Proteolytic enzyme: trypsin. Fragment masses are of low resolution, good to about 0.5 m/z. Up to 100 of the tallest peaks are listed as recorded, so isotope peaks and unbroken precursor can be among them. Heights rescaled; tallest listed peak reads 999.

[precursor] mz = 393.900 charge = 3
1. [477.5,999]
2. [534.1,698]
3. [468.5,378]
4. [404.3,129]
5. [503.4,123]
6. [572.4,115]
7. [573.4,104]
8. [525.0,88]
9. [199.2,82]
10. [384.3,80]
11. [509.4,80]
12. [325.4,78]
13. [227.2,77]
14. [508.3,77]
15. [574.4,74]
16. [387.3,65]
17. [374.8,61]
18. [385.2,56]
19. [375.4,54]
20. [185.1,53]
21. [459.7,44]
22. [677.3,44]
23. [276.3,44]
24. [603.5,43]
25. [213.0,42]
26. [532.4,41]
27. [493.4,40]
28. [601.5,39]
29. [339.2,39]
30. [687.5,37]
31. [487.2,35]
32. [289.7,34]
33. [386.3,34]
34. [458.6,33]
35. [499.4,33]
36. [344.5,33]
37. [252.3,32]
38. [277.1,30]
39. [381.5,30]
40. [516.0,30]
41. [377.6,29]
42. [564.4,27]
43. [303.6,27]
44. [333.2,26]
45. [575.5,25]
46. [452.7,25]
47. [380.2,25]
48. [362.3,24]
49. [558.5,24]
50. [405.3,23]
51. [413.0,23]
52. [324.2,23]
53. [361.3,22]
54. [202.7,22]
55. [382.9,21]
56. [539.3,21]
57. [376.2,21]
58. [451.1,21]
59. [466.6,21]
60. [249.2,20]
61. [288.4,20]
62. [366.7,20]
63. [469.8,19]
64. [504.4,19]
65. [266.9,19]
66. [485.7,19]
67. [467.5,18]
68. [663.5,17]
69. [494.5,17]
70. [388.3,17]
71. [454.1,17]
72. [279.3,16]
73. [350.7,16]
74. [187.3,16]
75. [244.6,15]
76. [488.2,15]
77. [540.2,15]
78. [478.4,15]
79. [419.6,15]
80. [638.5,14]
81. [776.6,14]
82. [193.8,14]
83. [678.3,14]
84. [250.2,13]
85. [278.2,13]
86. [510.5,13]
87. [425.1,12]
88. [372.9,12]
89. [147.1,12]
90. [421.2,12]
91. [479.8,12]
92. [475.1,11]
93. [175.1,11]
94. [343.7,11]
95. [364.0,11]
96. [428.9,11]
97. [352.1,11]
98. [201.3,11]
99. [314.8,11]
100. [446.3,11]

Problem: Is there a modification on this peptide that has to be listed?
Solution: No, none to report.

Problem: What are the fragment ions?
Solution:
477.5	y8++
534.1	y9++
468.5	y8-H2O++
404.3	y3+
503.4	y4+
525.0	y9-H2O++
199.2	a2+
227.2	b2+
276.3	y2+
493.4	b4+
687.5	y6+
405.3	y3+ iso1
504.4	y4+ iso1
494.5	b4+ iso1

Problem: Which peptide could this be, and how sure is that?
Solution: ILEHLAVQTR 99%